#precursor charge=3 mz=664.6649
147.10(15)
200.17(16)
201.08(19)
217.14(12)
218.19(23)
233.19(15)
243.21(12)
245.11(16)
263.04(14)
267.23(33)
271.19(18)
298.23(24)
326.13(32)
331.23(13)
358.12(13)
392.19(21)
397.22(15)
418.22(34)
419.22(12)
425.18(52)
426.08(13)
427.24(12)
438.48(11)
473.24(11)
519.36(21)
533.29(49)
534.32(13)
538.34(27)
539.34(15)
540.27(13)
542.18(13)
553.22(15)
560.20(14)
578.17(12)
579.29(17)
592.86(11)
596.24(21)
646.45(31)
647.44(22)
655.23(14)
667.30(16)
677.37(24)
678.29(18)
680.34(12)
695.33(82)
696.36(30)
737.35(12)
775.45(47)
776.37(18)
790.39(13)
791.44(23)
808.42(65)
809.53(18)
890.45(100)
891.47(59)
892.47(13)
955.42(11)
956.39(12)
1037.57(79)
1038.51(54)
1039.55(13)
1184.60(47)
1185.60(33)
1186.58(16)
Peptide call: QAAPC(nem)VLFFDELDSIAK 0.99
PTMs: N-ethylmaleimide on C5; Formula: C91H138N20O28S; Error: +0.9 ppm; Share of listed intensity explained: 68%; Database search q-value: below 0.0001; From protein: Transitional endoplasmic reticulum ATPase (VCP, P55072); Residues: 568-584; Observed mass: 1990.973 Da; Residues whose order the peaks leave open: Q1-A2, P4-C5
What each peak is:
mz,ion
147.10,y1
200.17,b2
218.19,y2
243.21,a3
267.23,y5++
271.19,b3
331.23,y3
418.22,y4
419.22,y4 M+1
519.36,y9++
533.29,y5
534.32,y5 M+1
578.17,b5-H2O
579.29,b5-NH3
592.86,y10++
596.24,b5
646.45,y6
667.30,a6
677.37,b6-H2O
695.33,b6
696.36,b6 M+1
775.45,y7
776.37,y7 M+1
790.39,b7-H2O
791.44,b7-NH3
808.42,b7
809.53,b7 M+1
890.45,y8
891.47,y8 M+1
955.42,b8
1037.57,y9
1038.51,y9 M+1
1184.60,y10
1185.60,y10 M+1

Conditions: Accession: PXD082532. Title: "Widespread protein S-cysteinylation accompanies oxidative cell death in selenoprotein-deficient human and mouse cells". The study's record names Homo sapiens and Mus musculus. The digestion used trypsin. Spectra were acquired by HCD fragmentation; the instrument was Orbitrap Fusion Lumos. The fragment scans are low resolution (about ±0.5 m/z).